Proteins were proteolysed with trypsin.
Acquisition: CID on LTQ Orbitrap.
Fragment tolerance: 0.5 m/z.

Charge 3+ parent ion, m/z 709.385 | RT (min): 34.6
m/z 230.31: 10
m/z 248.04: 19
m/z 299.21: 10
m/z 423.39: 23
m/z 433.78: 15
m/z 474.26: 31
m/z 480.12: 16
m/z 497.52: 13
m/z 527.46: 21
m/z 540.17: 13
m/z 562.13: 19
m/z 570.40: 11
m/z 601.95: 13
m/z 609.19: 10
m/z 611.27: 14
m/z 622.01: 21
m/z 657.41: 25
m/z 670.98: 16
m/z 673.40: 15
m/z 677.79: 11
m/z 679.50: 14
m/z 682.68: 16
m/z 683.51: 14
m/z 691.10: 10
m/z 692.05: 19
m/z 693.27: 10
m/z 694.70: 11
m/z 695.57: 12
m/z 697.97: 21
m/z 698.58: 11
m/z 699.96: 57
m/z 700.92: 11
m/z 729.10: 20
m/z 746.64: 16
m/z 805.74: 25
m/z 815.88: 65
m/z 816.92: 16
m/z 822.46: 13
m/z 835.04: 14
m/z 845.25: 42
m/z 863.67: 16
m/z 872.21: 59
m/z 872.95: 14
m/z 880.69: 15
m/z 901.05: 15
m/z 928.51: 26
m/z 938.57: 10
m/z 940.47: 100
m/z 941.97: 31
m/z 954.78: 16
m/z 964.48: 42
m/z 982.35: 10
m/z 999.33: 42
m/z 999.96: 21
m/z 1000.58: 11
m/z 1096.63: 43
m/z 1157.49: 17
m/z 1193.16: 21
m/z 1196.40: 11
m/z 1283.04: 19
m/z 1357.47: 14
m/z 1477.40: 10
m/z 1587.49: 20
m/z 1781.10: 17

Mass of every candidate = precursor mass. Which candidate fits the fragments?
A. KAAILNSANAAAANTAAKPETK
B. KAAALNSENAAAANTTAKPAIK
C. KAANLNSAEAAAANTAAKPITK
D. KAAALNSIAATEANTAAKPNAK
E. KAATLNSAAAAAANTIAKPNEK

The answer is A. Matching the b and y ions to the spectrum gives 22 for A, 5 for B, 8 for C, 6 for D and 3 for E.

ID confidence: 99%
What each peak is: 248.04 y2, 423.39 y8(2+), 474.26 y4, 480.12 b5-NH3 or y9(2+), 611.27 b6, 673.40 y6, 679.50 y14(2+), 692.05 b15(2+), 815.88 y17(2+), 845.25 y8, 872.21 y18(2+), 928.51 y19(2+), 940.47 b20(2+), 964.48 y20(2+), 999.33 y21(2+), 1096.63 b12, 1357.47 y14